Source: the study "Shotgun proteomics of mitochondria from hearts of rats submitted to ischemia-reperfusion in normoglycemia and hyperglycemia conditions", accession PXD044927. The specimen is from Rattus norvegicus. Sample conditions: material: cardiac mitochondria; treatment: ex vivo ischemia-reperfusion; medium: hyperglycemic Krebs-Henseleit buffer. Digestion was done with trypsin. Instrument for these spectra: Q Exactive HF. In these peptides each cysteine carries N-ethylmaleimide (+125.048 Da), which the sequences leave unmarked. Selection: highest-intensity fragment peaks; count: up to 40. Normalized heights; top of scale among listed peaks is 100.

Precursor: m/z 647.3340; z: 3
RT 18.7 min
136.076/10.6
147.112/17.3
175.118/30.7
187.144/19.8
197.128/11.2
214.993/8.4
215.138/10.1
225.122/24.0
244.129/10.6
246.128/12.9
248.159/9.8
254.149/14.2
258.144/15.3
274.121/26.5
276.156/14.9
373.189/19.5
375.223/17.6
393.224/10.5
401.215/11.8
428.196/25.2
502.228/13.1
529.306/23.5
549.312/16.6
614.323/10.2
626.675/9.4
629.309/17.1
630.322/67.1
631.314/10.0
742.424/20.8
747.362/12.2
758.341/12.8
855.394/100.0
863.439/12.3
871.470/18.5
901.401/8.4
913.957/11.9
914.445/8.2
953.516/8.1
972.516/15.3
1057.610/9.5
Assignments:
175.118,y1
187.144,a2
197.128,b2-H2O
215.138,b2
401.215,y3
428.196,y7(2+)
614.323,b5
629.309,y5
742.424,b6
758.341,y6
855.394,y7
863.439,y14(2+)
913.957,y15(2+)
Match: LTENRKPFVPENNPER
Posterior probability: 90%
Other contenders: none close
Calculated monoisotopic mass: 1938.9912 Da
Bond coverage: 9 of 15
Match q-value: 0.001